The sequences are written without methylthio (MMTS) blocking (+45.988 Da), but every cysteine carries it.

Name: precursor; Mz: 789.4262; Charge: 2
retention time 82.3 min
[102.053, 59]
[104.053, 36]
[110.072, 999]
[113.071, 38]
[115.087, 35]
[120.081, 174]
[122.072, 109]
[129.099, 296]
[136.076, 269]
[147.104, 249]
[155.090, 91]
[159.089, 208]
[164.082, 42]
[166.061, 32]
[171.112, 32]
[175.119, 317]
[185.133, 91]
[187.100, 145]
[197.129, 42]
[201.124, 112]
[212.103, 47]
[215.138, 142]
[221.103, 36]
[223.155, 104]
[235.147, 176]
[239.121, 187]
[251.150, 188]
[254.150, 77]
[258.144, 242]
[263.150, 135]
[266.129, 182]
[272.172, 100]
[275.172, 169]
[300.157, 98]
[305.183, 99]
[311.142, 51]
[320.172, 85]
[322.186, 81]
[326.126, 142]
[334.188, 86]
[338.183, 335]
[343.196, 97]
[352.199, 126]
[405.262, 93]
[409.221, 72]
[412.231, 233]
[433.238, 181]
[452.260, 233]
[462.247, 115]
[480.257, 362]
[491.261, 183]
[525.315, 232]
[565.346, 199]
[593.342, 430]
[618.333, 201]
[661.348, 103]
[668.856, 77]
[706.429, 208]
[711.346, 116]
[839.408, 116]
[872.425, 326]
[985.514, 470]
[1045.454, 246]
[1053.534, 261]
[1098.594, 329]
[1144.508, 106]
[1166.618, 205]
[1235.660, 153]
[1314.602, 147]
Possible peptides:
#1 AGLTHLITMDLHQK: fair
#2 AGLTHIITMDLHQK: speculative
Precursor neutral mass: 1576.838 Da
Fragment ions under the best match: 110.072 (H immonium), 985.514 (y8), 593.342 (b6), 480.257 (b5), 1098.594 (y9), 872.425 (y7), 1053.534 (b10), 258.144 (y2-NH3), 412.231 (y3), 452.260 (a5), 525.315 (y4), 706.429 (b7), 1166.618 (b11), 618.333 (y10^2), 565.346 (a6), 251.150 (int(HL)), 275.172 (y2), 1235.660 (y10), 215.138 (int(LT)), 352.199 (int(LTH)), 462.247 (b5-H2O), 223.155 (int(HL-CO)), 343.196 (b4), 334.188 (int(LTH-H2O)), 668.856 (y11^2), 409.221 (int(GLTH)), 197.129 (int(LT-H2O)), 104.053 (M immonium), 171.112 (int(GL))

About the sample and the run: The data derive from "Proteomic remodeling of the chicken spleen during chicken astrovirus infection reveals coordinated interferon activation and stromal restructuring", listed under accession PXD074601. The sample is from Gallus gallus. Conditions of this sample: strain: specific-pathogen-free White Leghorn; material: spleen; time: 4 days post-infection. Proteins were cut into peptides with trypsin. Measurements were performed with Q Exactive as the instrument.